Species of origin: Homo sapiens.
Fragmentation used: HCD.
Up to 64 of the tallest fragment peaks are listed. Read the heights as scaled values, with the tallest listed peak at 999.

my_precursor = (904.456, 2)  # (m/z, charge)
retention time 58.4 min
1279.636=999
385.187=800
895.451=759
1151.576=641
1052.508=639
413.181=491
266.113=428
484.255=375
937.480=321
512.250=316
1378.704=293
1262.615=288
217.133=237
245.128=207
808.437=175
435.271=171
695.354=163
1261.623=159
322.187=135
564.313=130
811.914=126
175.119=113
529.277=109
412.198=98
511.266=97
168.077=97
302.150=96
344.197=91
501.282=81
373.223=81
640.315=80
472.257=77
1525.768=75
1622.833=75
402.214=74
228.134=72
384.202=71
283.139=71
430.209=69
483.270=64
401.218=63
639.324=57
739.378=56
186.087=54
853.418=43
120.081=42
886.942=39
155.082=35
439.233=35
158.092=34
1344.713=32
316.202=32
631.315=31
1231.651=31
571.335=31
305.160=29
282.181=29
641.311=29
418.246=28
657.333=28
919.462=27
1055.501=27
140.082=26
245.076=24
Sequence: QGPFVQVDELMEIFR, probability 0.99
Elemental formula: C82H126N20O24S | Theoretical neutral mass: 1806.8975 Da | Matched intensity: 83% | Bond coverage: 13 of 14 | Source protein: Cleavage stimulation factor subunit 3 (CSTF3, Q12996) | Protein positions: 630-644 | Species: Homo sapiens | Observed mass: 1806.897 Da
Identified fragments: y1 175.12, y2 322.19, y3 435.27, y4 564.31, y5 695.35, y6 808.44, y7 937.48, y8 1052.51, y9 1151.58, y10 1279.64, y10^2+ 640.32, y11 1378.70, y12 1525.77, y13 1622.83, y13^2+ 811.91, b2 186.09, b3 283.14, b4 430.21, b5 529.28, b6 657.33, y2-NH3 305.16, y3-NH3 418.25, y7-H2O 919.46, y10-H2O 1261.62, y10-NH3 1262.62, y10-H2O^2+ 631.32, b2-H2O 168.08, b3-NH3 266.11, b4-H2O 412.20, b4-NH3 413.18, b5-H2O 511.27, b5-NH3 512.25, b6-H2O 639.32, b7-NH3 739.38, b8-H2O 853.42, a2 158.09, a4 402.21, a5 501.28, p-H2O^2+ 895.45, int. GP 155.08, int. PF-CO 217.13, int. VQ 228.13, int. DE 245.08, int. PF 245.13, int. GPF 302.15, int. PFV 344.20, int. GPFV 401.22, int. PFVQ 472.26, imm(F) 120.08